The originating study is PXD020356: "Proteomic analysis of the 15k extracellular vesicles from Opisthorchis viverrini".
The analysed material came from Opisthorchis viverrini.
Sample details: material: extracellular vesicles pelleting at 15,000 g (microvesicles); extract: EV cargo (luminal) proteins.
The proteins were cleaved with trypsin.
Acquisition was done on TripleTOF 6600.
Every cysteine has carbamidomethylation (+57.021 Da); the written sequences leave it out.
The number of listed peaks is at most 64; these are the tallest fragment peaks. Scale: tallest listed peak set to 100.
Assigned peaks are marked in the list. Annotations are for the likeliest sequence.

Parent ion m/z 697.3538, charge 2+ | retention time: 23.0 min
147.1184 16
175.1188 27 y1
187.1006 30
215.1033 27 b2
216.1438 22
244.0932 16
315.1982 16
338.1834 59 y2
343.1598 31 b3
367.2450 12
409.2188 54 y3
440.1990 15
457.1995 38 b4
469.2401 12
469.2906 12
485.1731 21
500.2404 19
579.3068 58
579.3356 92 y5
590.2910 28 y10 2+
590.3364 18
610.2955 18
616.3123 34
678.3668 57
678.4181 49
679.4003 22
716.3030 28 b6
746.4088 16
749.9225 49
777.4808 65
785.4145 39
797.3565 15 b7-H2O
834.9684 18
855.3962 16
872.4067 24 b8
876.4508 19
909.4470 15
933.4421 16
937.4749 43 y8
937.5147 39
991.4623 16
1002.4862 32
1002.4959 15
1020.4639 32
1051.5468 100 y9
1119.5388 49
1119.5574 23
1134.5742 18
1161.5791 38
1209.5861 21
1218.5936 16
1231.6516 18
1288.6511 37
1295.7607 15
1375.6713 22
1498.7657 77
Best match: VDQNCVVGLAYR (confidence 90%)
Modified residues: only the fixed ones
Chemical formula: C59H96N18O19S
Monoisotopic mass: 1392.6820 Da
Share of listed intensity explained: 33%
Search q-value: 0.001
Neutral mass: 1392.693 Da